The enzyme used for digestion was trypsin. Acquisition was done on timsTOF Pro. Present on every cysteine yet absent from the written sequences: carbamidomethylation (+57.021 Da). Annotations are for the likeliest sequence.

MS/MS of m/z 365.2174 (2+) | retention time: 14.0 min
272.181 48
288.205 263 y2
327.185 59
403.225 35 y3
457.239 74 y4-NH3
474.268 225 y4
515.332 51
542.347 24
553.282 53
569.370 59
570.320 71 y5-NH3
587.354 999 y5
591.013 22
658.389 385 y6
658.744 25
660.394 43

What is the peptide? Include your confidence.
AALADLR, probability 0.99

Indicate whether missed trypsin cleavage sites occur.
None present.

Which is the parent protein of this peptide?
Chaperone dnaK (AM587_10010429, W2HXT6), residues 585 to 591 (other genes whose proteins hold it: 6).

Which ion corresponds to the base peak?
m/z 587.354 is y5: the last 5 residues (LADLR), charge 1+.

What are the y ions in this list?
y2, y3, y4, y5 and y6.